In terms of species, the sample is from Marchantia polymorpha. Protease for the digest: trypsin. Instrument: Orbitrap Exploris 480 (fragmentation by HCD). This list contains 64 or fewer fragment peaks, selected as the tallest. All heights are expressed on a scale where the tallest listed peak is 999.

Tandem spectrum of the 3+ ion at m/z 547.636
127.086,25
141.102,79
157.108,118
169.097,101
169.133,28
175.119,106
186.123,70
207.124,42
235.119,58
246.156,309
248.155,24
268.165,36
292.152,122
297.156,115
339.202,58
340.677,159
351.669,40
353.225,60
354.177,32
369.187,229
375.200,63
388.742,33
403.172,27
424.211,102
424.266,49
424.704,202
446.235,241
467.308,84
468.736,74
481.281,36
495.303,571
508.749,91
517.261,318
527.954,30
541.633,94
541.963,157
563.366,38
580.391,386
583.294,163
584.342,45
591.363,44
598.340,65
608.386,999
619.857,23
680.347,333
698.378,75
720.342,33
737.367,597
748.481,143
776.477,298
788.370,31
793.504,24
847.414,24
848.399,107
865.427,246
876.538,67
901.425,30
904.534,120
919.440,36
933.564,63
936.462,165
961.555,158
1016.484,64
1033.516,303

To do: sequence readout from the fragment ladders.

The precursor at m/z 547.636 with charge 3+ has a neutral mass of 1639.886 Da.

The y ions, taken from the C-terminus, build up from water plus a proton (19.018):
y1 175.119: +156.101 = R
y2 246.156: +71.037 = A
y3 375.200: +129.044 = E
y4 446.235: +71.035 = A
y5 583.294: +137.059 = H
y6 680.347: +97.053 = P
y7 737.367: +57.020 = G
y8 865.427: +128.060 = Q
y9 936.462: +71.035 = A
y10 1033.516: +97.054 = P
Spacing between the final y ion and MH+: 607.38 = a gap, not read here

We read the b series from the N-terminus, starting from a proton (1.007):
b? 424.266: +423.259 = a gap, not read here
b? 495.303: +71.037 = A
b? 608.386: +113.083 = L/I
b? 776.477: +168.091 = possibly A + P (order not shown)
b? 904.534: +128.057 = Q
b? 961.555: +57.021 = G

The steps fix (423.259 Da)ALPAQGPHAEAR, where a mass stands for residues that they leave open. Each L may be isoleucine.

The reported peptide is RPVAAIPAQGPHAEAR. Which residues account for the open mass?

Gap 423.259 -> RPVA (423.259)
The peptide's calculated mass is 1639.891 Da.

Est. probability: 0.99
Annotated peaks: 141.102 [int. PA-28], 157.108 [y1-18], 169.097 [int. PA], 175.119 [y1], 207.124 [int. PH-28], 235.119 [int. PH], 246.156 [y2], 248.155 [b5(2+)], 268.165 [int. PVA], 292.152 [y5(2+)], 297.156 [int. PAQ], 339.202 [int. PVAA], 340.677 [y6(2+)], 354.177 [int. PAQG], 369.187 [y7(2+)], 375.200 [y3], 388.742 [b8(2+)], 424.211 [y8-18(2+)], 424.266 [b4], 424.704 [y8-17(2+)], 446.235 [y4], 467.308 [a5], 468.736 [y9(2+)], 481.281 [b10(2+)], 495.303 [b5], 508.749 [y10-17(2+)], 517.261 [y10(2+)], 541.633 [precursor-18(3+)], 541.963 [precursor-17(3+)], 580.391 [a6], 583.294 [y5], 591.363 [b6-17], 598.340 [b12(2+)], 608.386 [b6], 680.347 [y6], 698.378 [b14(2+)], 720.342 [y7-17], 737.367 [y7], 748.481 [a8], 776.477 [b8], 847.414 [y8-18], 848.399 [y8-17], 865.427 [y8], 876.538 [a9], 904.534 [b9], 919.440 [y9-17], 933.564 [a10], 936.462 [y9], 961.555 [b10], 1016.484 [y10-17], 1033.516 [y10]